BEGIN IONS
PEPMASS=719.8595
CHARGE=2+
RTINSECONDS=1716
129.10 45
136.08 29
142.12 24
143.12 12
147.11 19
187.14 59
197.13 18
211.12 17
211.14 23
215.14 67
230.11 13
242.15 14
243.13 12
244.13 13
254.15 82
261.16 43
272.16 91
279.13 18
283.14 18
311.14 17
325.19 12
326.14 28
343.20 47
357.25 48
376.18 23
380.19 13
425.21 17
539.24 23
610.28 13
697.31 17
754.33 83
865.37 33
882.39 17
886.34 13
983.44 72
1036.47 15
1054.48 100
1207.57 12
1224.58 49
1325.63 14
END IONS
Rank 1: ITGLATQGSAYDNK
Conf.: 99%
Modified residues: none; Formula: C61H99N17O23; Theoretical neutral mass: 1437.7100 Da; From protein: Sushi, von Willebrand factor type A, EGF and pentraxin domain-containing protein 1-like (LOC116287626, A0A6P8H3J4); Observed mass: 1437.704 Da; Residues the ladder does not order: none
Explained peaks: y1 (147.11), y2 (261.16), y3 (376.18), y4 (539.24), y5 (610.28), y6 (697.31), y7 (754.33), y8 (882.39), y9 (983.44), y10 (1054.48), y12 (1224.58), y13 (1325.63), b2 (215.14), b3 (272.16), y1-18 (129.10), y2-17 (244.13), y8-17 (865.37), y10-18 (1036.47), b2-18 (197.13), b3-18 (254.15), a2 (187.14), TQ internal (230.11), GLA internal (242.15), TGLA internal (343.20), immonium Y (136.08)

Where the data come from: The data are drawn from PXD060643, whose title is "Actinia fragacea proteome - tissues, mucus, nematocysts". Sample: Actinia fragacea. Sample details: material: nematocysts; extract: SDT buffer protein extract, trypsin digest. The digest was prepared with trypsin. Instrument for these spectra: Q Exactive HF.